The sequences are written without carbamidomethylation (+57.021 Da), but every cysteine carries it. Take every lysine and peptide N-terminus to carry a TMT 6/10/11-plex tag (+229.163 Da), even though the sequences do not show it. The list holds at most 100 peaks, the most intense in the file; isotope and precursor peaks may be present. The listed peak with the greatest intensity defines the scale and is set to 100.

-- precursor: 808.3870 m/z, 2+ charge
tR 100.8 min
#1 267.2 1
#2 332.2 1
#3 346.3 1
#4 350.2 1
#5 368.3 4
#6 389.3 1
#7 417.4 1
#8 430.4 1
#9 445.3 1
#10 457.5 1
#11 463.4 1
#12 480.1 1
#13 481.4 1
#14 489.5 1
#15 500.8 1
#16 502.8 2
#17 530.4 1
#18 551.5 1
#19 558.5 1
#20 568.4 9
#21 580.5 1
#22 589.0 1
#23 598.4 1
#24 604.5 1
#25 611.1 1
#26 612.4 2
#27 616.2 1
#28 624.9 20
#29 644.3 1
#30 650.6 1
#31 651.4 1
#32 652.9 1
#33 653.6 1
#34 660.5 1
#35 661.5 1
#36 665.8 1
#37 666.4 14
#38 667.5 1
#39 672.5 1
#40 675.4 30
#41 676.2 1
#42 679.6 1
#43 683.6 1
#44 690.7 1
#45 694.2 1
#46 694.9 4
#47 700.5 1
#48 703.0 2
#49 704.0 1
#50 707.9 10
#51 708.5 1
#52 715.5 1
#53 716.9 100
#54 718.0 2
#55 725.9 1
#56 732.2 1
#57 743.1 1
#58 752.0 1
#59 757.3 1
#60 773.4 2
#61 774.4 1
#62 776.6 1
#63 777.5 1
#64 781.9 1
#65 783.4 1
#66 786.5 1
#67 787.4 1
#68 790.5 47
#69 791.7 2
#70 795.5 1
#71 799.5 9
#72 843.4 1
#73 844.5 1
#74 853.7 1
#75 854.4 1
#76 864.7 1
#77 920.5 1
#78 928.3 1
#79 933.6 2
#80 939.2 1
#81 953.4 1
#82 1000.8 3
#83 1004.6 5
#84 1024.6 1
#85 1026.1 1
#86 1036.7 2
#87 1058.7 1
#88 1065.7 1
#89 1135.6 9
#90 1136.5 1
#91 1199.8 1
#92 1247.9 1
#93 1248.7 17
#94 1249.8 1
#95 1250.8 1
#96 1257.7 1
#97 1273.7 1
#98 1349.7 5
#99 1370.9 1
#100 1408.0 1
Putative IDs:
1) EAQNTCAMLTTF - 0.90
PTMs: only the fixed ones; Protein: Dihydrolipoyllysine-residue succinyltransferase component of 2-oxoglutarate dehydrogenase complex, mitochondrial (Dlst, Q9D2G2); Position in protein: 241-252; Precursor neutral mass: 1614.759 Da; Order not fixed by the main ion series: E1-C6, T11-F12
Fragment annotation: y3 at 368.3; precursor-18(2+) at 799.5; b6 at 933.6; b7 at 1004.6; b8 at 1135.6; b8 iso1 at 1136.5; b9 at 1248.7; b9 iso1 at 1249.8; b10 at 1349.7

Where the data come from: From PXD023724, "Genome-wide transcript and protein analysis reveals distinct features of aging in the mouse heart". Sample origin: Mus musculus. Conditions of this sample: strain: Diversity Outbred; material: heart; mixed in run: 10 mice of ages 6, 12 and 18 months, both sexes. Peptides were generated by digestion with trypsin. Instrument and fragmentation method: Orbitrap Fusion, CID. Expect fragment mass errors of up to 0.5 m/z.